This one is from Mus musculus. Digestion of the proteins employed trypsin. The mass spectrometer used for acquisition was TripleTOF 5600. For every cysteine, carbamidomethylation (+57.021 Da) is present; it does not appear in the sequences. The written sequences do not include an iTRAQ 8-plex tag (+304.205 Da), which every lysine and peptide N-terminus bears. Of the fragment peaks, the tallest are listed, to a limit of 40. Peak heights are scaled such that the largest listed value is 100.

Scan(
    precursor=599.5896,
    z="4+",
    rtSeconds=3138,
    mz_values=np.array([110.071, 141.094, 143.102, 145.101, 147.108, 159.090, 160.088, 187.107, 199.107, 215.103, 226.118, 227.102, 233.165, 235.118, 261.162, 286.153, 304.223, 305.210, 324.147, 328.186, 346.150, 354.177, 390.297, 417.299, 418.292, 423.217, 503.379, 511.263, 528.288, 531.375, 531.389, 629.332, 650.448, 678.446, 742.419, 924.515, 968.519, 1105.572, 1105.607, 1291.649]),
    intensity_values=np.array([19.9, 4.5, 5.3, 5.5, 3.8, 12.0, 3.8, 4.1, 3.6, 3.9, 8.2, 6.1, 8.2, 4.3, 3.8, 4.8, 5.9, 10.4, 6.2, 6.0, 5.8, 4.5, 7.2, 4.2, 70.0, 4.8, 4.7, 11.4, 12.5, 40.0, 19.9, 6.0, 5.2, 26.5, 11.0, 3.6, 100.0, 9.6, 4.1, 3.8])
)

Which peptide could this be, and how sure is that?
LIFIVDVWHPELTPQQR (99%)

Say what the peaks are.
y_8 968.52, b_1 418.29, b_2 531.38, b_3 678.45, imm H 110.07, y_4 528.29, imm W 159.09, y_4-NH3 511.26, y_6 742.42, cleaved tag 305.21, y_9 1105.57, int. PQ 226.12, a_1 390.30, int. WH 324.15, int. PE 227.10, int. IVD 328.19, y_5 629.33, a_3 650.45, y_2-NH3 286.15, a_2 503.38, int. PQQ 354.18, int. HP 235.12, int. VD-CO 187.11, int. VD 215.10, y_10 1291.65, int. TP 199.11

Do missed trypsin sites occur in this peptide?
None were missed.